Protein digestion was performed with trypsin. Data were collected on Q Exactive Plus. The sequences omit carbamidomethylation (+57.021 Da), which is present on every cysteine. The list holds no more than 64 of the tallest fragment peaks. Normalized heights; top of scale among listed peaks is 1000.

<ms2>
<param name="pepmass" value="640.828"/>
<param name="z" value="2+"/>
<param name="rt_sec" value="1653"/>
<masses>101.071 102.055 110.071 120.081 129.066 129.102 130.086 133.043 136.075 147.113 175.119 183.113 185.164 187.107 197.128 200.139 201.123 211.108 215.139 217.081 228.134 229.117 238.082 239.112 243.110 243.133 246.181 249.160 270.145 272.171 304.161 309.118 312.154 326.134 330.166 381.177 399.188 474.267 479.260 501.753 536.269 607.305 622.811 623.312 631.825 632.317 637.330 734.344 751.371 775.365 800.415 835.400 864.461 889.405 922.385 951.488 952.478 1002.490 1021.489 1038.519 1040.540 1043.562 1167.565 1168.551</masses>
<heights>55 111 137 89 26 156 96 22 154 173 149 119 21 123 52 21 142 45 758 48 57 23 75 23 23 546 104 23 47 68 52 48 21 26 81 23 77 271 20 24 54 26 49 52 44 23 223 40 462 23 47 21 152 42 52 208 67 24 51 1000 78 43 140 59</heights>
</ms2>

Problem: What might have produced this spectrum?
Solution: LESSLNYGLER (confidence 99%)

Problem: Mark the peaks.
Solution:
102.06 imm E
136.08 imm Y
175.12 y1
183.11 SL-H2O internal
200.14 LN-CO internal
201.12 SL internal
215.14 a2
217.08 ES internal
228.13 LN internal
243.13 b2
304.16 y2
312.15 b3-H2O
330.17 b3
399.19 b4-H2O
474.27 y4
631.83 precursor-H2O^2+
632.32 precursor-NH3^2+
637.33 y5
734.34 y6-NH3
751.37 y6
864.46 y7
951.49 y8
1021.49 y9-NH3
1038.52 y9
1167.57 y10